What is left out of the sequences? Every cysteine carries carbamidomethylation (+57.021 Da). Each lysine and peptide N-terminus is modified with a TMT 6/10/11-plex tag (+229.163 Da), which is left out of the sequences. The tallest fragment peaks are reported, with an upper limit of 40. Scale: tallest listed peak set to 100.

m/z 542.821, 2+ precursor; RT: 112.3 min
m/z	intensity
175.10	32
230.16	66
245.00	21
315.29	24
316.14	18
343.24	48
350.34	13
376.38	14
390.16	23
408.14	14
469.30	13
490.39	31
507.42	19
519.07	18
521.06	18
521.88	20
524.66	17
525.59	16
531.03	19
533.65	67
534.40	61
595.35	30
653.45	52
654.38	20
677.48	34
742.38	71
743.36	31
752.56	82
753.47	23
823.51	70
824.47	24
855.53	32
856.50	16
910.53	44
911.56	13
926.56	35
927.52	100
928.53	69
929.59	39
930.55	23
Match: LFYVASR
Posterior probability: 0.99
Explained intensity: 48%
Backbone bonds with an ion: 6 of 6
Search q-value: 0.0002
From protein: Cystine/glutamate transporter (SLC7A11, Q9UPY5)
Protein positions: 341-347
Measured neutral mass: 1083.627 Da
Order not fixed by the main ion series: none
Explained peaks: 752.56 is b4+; 742.38 is y6+; 823.51 is b5+; 533.65 is precursor-H2O++; 653.45 is b3+; 343.24 is b1+; 910.53 is b6+; 175.10 is y1+; 490.39 is b2+; 743.36 is y6+ 13C; 595.35 is y5+; 824.47 is b5+ 13C; 315.29 is a1+; 753.47 is b4+ 13C; 654.38 is b3+ 13C; 911.56 is b6+ 13C

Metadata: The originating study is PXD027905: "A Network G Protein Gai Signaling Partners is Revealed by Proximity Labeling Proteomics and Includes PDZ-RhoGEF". This one is from Homo sapiens. The proteins were cleaved with trypsin. Acquisition details: instrument Orbitrap Fusion, fragmentation CID. Fragment m/z values are accurate only to about 0.5.